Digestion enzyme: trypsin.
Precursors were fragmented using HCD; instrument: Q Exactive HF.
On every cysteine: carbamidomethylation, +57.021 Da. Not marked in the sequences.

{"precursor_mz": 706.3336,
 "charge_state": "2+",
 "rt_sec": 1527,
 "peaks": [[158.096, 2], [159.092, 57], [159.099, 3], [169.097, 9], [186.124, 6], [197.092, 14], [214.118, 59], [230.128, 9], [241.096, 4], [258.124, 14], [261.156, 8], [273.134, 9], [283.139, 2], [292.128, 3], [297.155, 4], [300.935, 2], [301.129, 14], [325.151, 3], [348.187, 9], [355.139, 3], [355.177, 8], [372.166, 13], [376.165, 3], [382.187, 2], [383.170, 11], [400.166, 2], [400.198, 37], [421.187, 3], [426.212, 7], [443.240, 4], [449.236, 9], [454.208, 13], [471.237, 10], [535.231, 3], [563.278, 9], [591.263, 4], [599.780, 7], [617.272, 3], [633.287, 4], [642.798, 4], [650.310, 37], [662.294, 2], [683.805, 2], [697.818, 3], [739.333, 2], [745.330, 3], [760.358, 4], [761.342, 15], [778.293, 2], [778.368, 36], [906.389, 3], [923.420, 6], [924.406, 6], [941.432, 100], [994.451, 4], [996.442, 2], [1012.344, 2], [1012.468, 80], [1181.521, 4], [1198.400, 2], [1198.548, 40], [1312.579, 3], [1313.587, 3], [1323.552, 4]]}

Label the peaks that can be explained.
y2 (261.156); y3 (348.187); y4 (449.236); y5 (563.278); y6 (650.310); y7 (778.368); y8 (941.432); y9 (1012.468); y10 (1198.548); y10^2 (599.780); b2 (214.118); b3 (400.198); b4 (471.237); y6-NH3 (633.287); y7-H2O (760.358); y7-NH3 (761.342); y8-H2O (923.420); y8-NH3 (924.406); y9-H2O (994.451); y10-NH3 (1181.521); y10-NH3^2 (591.263); b2-NH3 (197.092); b3-H2O (382.187); b3-NH3 (383.170); b4-NH3 (454.208); b5-NH3 (617.272); b6-NH3 (745.330); a2 (186.124); a4 (443.240); precursor-NH3^2 (697.818); WA-CO internal (230.128); WA internal (258.124); NW-CO internal (273.134); YQ internal (292.128); NW internal (301.129); NWA internal (372.166); WAY internal (421.187); NWAY internal (535.231); immonium W (159.092)

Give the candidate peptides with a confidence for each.
1) VNWAYQSNTSNK (0.99)

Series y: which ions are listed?
y2, y3, y4, y5, y6, y7, y8, y9 and y10.